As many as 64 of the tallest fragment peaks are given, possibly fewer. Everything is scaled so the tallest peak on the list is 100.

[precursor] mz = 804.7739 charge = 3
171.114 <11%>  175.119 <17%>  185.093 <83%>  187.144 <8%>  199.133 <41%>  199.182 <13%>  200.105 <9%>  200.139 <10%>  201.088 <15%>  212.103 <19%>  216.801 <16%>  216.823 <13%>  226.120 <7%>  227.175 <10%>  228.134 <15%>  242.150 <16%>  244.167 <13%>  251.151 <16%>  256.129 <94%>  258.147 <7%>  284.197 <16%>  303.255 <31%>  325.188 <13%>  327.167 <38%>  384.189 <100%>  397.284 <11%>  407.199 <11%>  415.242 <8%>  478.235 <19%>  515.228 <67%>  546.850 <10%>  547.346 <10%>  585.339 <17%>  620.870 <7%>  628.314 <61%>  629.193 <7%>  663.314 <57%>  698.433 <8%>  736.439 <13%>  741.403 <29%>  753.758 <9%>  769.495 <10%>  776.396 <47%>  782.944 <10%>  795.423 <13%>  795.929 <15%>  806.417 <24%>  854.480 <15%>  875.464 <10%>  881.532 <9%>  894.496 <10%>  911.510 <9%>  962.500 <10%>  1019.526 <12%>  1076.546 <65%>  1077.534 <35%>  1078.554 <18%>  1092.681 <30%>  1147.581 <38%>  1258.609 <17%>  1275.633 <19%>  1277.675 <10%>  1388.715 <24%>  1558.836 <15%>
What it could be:
  [Acetyl]-AAAAGMLLLGLLQAGGSVLGQAMEK - high, 99%
Modified residues: acetylation on the N-terminus; Elemental formula: C105H182N28O32S2; Theoretical neutral mass: 2411.2916 Da; Precursor mass error: +3.4 ppm; Cleavages seen: 20 of 24; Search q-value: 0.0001; From protein: Lanosterol 14-alpha demethylase (CYP51A1, Q16850); Measured neutral mass: 2411.300 Da
Explained peaks:
171.114 → int LG
185.093 → b2
199.182 → int LL-CO
200.105 → int QA
227.175 → int LL
228.134 → a3
242.150 → int LQ
256.129 → b3
258.147 → y2-H2O
284.197 → int LLG
327.167 → b4
384.189 → b5
397.284 → int LLLG
407.199 → y3
478.235 → y4
515.228 → b6
628.314 → b7
663.314 → y6
741.403 → b8
776.396 → y7
854.480 → b9
875.464 → y8
911.510 → b10
962.500 → y9
1019.526 → y10
1076.546 → y11
1147.581 → y12
1258.609 → y13-NH3
1275.633 → y13
1388.715 → y14
1558.836 → y16

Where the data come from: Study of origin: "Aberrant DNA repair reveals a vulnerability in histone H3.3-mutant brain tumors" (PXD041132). Sample: Homo sapiens. Recorded for this sample: strain: U2OS; material: cells (histone gel bands from total extract). Proteins were digested with trypsin. Instrument = Q Exactive HF; fragmentation = HCD.